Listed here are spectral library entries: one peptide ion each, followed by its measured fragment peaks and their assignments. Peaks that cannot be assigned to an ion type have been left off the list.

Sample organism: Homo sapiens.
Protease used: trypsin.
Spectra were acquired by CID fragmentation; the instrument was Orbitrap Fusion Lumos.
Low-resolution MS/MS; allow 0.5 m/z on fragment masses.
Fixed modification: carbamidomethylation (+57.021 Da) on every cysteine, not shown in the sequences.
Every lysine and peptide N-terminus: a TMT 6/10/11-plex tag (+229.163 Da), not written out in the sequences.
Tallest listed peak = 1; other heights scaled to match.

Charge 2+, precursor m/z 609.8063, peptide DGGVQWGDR
```
345.34 : 0.352 b1
516.22 : 0.198 y4-NH3
558.32 : 0.304 b4
600.42 : 1.000 prec-H2O++
686.27 : 0.507 b5
872.38 : 0.157 b6
874.43 : 0.435 y8
1044.33 : 0.700 b8
1045.42 : 0.334 b8 isotope
```
Certainty: 0.99

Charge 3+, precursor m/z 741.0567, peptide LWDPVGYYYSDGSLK
```
376.42 : 1.000 y1
377.35 : 0.267 y1 isotope
489.51 : 0.382 y2
490.56 : 0.124 y2 isotope
529.34 : 0.117 b2
633.54 : 0.180 y4
693.86 : 0.248 b9++
748.50 : 0.153 y5
823.51 : 0.224 b12++
835.38 : 0.129 y6
866.74 : 0.513 b13++
914.50 : 0.755 b14-H2O++
923.55 : 0.189 b14++
```
Certainty: 0.99

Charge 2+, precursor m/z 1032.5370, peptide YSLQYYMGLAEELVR
```
393.39 : 0.428 b1
480.25 : 0.389 b2
516.35 : 0.417 y4
593.39 : 0.329 b3
716.33 : 0.371 y6
721.33 : 0.822 b4
722.37 : 0.317 b4 isotope
884.46 : 1.000 b5
885.51 : 0.555 b5 isotope
886.53 : 0.641 y8
887.47 : 0.426 y8 isotope
1017.46 : 0.505 y9
1047.39 : 0.492 b6
1048.40 : 0.408 b6 isotope
1178.46 : 0.477 b7
1180.42 : 0.612 y10
1343.42 : 0.684 y11
1344.43 : 0.672 y11 isotope
1348.46 : 0.383 b9
1349.41 : 0.347 b9 isotope
1419.53 : 0.321 b10
1471.52 : 0.536 y12
1472.51 : 0.480 y12 isotope
1671.51 : 0.459 y14
```
Certainty: 0.99

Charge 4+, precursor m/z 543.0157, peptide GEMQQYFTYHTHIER
```
416.37 : 0.187 b2
456.55 : 0.134 y10+++
478.48 : 0.063 y7++
499.26 : 0.090 y11+++
528.90 : 0.165 y8++
547.37 : 0.251 b3
602.73 : 0.991 y9++
675.29 : 0.203 b4
684.21 : 1.000 y10++
748.24 : 0.500 y11++
803.39 : 0.187 b5
```
Certainty: 0.99

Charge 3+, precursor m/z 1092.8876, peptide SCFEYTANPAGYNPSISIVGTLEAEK
```
376.40 : 0.259 y1
505.39 : 0.282 y2
576.41 : 0.293 y3
705.41 : 0.753 y4
706.40 : 0.179 y4 isotope
796.18 : 0.204 b12++
818.48 : 0.161 y5
916.59 : 0.253 b5 or y15-H2O++
919.52 : 0.255 y6
958.40 : 0.164 y7-H2O
976.54 : 0.674 y7
992.69 : 0.458 b16-H2O++
1017.47 : 0.172 b6
1070.33 : 0.193 b7-H2O
1075.52 : 0.403 y8
1150.89 : 0.172 b19++
1202.35 : 0.731 b8
1203.49 : 0.467 b8 isotope
1221.35 : 0.231 b21-H2O++
1275.57 : 0.311 y10
1276.47 : 0.161 y10 isotope
1277.69 : 1.000 b22-H2O++
1370.43 : 0.224 b10
1386.84 : 0.413 b24++
1451.68 : 0.248 b25++
1572.69 : 0.169 b12-H2O or y13
1573.66 : 0.178 b12-NH3
1704.50 : 0.458 b13
1705.45 : 0.308 b13 isotope
```
Certainty: 0.99